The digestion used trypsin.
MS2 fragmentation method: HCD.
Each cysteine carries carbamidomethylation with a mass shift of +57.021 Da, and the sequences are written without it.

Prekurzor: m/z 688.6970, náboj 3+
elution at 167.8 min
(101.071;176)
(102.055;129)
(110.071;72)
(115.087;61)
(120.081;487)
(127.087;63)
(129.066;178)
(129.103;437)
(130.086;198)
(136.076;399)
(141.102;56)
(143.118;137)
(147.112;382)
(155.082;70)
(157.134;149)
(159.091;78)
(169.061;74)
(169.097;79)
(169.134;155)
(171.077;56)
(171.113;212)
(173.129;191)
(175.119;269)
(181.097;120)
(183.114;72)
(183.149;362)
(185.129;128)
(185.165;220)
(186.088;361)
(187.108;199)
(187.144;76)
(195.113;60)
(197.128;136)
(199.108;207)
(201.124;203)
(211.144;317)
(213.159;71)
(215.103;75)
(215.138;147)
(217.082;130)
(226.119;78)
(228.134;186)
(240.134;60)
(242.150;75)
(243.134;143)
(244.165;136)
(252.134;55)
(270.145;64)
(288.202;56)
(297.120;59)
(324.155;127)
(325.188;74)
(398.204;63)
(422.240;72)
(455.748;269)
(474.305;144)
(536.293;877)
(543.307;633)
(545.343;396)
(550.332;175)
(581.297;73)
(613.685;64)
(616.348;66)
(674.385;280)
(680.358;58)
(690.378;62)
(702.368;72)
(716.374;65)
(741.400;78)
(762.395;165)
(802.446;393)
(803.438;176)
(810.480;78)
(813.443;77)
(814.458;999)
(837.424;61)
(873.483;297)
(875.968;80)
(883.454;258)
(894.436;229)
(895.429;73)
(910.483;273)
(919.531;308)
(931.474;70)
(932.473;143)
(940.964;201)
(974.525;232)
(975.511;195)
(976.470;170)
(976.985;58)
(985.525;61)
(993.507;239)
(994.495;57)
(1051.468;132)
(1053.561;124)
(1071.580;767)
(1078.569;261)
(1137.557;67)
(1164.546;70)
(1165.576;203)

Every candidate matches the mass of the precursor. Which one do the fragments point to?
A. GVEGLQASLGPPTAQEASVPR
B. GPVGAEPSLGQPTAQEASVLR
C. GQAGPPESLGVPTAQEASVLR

Final answer: C, GQAGPPESLGVPTAQEASVLR. Matching b and y ions: 1 for A, 12 for B and 15 for C.

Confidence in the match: very strong
Labelled peaks: immonium Q (101.071); immonium E (102.055); b2-NH3 (169.061); y1 (175.119); b2 (186.088); internal AGP (226.119); internal GPP (252.134); internal PTA (270.145); y2 (288.202); b4-NH3 (297.120); internal PPE (324.155); internal PTAQ (398.204); y4 (474.305); y10²⁺ (536.293); y5 (545.343); internal PPESLG (581.297); y6 (674.385); y7 (802.446); b9 (837.424); y8 (873.483); y17²⁺ (875.968); b10 (894.436); y9 (974.525); b11-NH3 (976.470); b11 (993.507); y10-H2O (1053.561); y10 (1071.580)